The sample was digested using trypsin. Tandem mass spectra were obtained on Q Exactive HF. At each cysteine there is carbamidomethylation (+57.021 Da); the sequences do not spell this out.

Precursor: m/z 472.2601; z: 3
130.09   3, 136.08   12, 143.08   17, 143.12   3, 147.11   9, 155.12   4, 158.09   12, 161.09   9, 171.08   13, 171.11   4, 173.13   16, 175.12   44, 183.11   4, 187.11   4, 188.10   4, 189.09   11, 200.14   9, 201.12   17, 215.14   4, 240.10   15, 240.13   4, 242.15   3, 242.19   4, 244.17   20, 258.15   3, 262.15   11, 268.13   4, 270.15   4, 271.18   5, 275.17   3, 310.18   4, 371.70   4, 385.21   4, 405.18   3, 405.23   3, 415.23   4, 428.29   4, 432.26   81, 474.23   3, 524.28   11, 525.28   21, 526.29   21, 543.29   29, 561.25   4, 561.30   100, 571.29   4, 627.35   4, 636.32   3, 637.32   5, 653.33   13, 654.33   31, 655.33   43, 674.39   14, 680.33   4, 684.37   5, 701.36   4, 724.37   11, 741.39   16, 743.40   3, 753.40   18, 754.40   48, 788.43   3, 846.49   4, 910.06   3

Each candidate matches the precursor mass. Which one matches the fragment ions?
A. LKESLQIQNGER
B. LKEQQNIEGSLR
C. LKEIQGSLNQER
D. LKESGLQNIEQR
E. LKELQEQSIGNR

Option B: LKEQQNIEGSLR. Matched b and y ions per candidate: 2 for A, 8 for B, 2 for C, 3 for D and 2 for E.

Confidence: 99%
Marked peaks: y(5) at 561.30, y(4) at 432.26, y(1) at 175.12, y(5)-H2O at 543.29, internal-SL at 201.12, internal-SL-CO at 173.13, b(6) at 741.39, y(6) at 674.39, y(1)-NH3 at 158.09, b(6)-NH3 at 724.37, y(2)-NH3 at 271.18, internal-KE-H2O at 240.13, b(2) at 242.19, y(4)-NH3 at 415.23, b(5) at 627.35, internal-SL-H2O at 183.11, y(7) at 788.43, internal-KE at 258.15